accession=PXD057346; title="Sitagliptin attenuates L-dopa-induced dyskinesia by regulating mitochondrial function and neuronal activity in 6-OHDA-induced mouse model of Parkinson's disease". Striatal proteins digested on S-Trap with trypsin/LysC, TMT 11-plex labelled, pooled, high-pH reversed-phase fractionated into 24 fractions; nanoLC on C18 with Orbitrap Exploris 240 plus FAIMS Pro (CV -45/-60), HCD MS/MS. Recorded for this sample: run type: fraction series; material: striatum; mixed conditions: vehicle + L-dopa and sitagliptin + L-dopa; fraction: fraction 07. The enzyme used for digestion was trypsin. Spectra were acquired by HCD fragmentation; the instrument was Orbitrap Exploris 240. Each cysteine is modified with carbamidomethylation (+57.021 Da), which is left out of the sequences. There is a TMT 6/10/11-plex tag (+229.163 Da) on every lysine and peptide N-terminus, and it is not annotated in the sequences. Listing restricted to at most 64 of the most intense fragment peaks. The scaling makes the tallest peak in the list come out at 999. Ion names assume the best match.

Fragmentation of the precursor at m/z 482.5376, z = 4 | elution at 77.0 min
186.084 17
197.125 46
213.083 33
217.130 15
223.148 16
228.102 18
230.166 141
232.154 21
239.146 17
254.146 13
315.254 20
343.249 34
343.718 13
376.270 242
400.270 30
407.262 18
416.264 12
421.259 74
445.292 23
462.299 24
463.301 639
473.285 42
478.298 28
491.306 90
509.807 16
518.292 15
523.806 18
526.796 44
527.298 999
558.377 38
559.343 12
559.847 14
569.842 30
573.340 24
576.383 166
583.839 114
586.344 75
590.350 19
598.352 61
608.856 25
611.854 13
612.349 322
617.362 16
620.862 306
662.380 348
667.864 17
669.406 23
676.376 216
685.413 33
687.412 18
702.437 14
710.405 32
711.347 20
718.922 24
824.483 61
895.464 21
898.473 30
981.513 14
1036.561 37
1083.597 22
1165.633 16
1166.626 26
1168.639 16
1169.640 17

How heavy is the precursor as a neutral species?
The neutral mass is 1926.121 Da, from (m/z − 1.00728) × 4.

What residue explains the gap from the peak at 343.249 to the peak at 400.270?
It works out to 57.021, which fits glycine (G) (residue mass 57.021).

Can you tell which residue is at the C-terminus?
Lysine (K)

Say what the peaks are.
int(GQ) 186.084; int(PD) 213.083; y2-H2O(2+) 223.148; intact tag 230.166; y2(2+) 232.154; a1 315.254; b1 343.249; y4-H2O(2+) 343.718; y1 376.270; b2 400.270; b5(2+) 421.259; y2-H2O 445.292; y2 463.301; b7-H2O(2+) 518.292; b7(2+) 527.298; y3-H2O 558.377; y3 576.383; b8(2+) 583.839; b3 586.344; b9(2+) 612.349; b10-NH3(2+) 667.864; b10(2+) 676.376; b4 685.413; y4-NH3 687.412; b5-NH3 824.483; b7-NH3 1036.561

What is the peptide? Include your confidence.
LGWVRPDLGQLSK (prob. 0.99)

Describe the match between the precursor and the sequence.
m/z (calc) = 482.5437; error = -12.6 ppm.